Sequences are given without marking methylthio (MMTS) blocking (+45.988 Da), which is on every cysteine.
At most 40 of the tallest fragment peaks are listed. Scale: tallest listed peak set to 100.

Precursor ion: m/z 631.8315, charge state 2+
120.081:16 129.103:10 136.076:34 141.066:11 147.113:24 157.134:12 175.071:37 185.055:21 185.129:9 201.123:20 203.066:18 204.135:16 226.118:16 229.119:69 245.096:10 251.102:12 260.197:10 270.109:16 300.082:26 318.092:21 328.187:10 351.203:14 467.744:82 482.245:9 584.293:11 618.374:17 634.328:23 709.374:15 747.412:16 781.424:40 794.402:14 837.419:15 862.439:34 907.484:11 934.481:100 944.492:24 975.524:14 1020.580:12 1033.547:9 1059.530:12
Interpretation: GTELDLSWVSR
Assignment confidence: 0.90
Modified residues: none
Elemental formula: C55H87N15O19
Calculated monoisotopic mass: 1261.6303 Da
Mass error: +14.4 ppm
Matched intensity: 13%
Cleavages seen: 4 of 10
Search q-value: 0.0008
Measured neutral mass: 1261.648 Da
Interpreted peaks:
120.081 16 unknown
129.103 10 unknown
136.076 34 unknown
141.066 11 b2-H2O
147.113 24 unknown
157.134 12 unknown
175.071 37 unknown
185.055 21 unknown
185.129 9 unknown
201.123 20 unknown
203.066 18 unknown
204.135 16 unknown
226.118 16 unknown
229.119 69 unknown
245.096 10 unknown
251.102 12 unknown
260.197 10 unknown
270.109 16 b3-H2O
300.082 26 unknown
318.092 21 unknown
328.187 10 unknown
351.203 14 unknown
467.744 82 unknown
482.245 9 unknown
584.293 11 unknown
618.374 17 unknown
634.328 23 y5
709.374 15 unknown
747.412 16 y6
781.424 40 unknown
794.402 14 unknown
837.419 15 unknown
862.439 34 y7
907.484 11 unknown
934.481 100 unknown
944.492 24 unknown
975.524 14 y8
1020.580 12 unknown
1033.547 9 unknown
1059.530 12 unknown

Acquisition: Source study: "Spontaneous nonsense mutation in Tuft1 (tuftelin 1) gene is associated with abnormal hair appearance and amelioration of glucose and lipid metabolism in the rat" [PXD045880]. Organism of origin: Rattus norvegicus. Experimental condition: strain: BXH6 recombinant inbred; material: liver; genotype: wild type. Enzyme used for proteolysis: trypsin. Fragmentation: HCD; instrument: Orbitrap Exploris 480.